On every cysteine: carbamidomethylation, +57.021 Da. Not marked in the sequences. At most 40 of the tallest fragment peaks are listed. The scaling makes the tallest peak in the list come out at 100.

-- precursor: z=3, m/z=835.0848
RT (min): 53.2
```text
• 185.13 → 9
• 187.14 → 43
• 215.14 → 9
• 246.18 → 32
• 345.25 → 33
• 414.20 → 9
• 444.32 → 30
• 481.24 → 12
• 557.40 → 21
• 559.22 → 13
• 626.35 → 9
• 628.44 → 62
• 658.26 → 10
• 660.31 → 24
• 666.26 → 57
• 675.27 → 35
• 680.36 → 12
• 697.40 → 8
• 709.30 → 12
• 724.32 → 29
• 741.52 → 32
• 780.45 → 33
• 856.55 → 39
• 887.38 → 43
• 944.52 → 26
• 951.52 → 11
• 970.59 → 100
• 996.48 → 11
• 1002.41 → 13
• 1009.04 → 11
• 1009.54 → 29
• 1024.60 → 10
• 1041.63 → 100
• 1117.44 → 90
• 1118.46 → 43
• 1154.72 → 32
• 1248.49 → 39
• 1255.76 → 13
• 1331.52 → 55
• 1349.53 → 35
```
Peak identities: 246.18 y2+ +VK, 345.25 y3+ +V, 444.32 y4+ +V, 557.40 y5+ +L, 628.44 y6+ +A, 741.52 y7+ +I, 856.55 y8+ +D, 970.59 y9+ +N, 1041.63 y10+ +A, 1154.72 y11+ +L, 1255.76 y12+ +T, 215.14 b2+ +TI, 481.24 b4+ +EH, 724.32 b6+ +EN, 887.38 b7+ +Y, 1002.41 b8+ +N[Deamidated], 1117.44 b9+ +D, 559.22 b9++, 1248.49 b10+ +M, 1349.53 b11+ +T, 675.27 b11++, 1024.60 y10-NH3+, 1331.52 b11-H2O+, 666.26 b11-H2O++, 187.14 a2+, 185.13 internal LA, 414.20 internal LAND
Peptide: TIEHENYN[Deamidated]DMTLANDIALVVVK
Confidence: very high, 98%
PTMs: deamidation on N8
Molecular formula: C109H175N27O38S
Bond coverage: 17 of 21
Protein: Peptidase S1 domain-containing protein (NEZAVI_LOCUS1506, A0A9P0H1Y2)
Position in protein: 135-156
Protein's organism: Nezara viridula

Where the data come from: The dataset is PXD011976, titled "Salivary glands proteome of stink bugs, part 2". Source organism: Nezara viridula. Experimental condition: material: salivary glands; sex and stage: mature female; extract: soluble protein extract, trypsin digest. Enzyme: trypsin. Note that the instrument was Q Exactive Plus.